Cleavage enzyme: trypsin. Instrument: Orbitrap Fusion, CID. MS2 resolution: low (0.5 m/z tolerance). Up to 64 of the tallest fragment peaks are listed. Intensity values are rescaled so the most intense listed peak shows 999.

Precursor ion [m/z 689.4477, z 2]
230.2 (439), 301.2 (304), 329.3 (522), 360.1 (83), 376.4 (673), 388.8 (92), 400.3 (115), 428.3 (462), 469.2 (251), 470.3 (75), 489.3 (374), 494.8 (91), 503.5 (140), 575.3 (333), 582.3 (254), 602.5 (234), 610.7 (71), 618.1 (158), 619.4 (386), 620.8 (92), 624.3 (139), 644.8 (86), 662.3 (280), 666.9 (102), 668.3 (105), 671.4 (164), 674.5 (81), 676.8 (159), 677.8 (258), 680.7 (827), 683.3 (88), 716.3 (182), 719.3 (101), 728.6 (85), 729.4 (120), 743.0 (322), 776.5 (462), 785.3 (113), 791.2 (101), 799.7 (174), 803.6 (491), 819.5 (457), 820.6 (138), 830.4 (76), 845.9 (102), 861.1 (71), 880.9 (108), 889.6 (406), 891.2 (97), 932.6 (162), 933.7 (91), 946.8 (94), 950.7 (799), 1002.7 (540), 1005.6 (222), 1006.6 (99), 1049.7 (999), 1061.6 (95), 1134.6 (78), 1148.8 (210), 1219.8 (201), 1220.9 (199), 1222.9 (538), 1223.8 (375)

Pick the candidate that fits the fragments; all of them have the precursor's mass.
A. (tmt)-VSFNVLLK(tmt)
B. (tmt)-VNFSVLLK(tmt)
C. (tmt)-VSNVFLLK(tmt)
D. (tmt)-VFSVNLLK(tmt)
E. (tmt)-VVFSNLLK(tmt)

(tmt)-VVFSNLLK(tmt), listed as E. Matched b and y ion counts: 9 for A, 9 for B, 8 for C, 10 for D and 14 for E.

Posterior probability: 0.99
Ions assigned: a1 at 301.2, b1 at 329.3, y1 at 376.4, a2 at 400.3, b2 at 428.3, y2 at 489.3, b3 at 575.3, y3 at 602.5, b4 at 662.3, parent-H2O^2+ at 680.7, b5 at 776.5, y5 at 803.6, b6 at 889.6, y6 at 950.7, b7 at 1002.7, y7 at 1049.7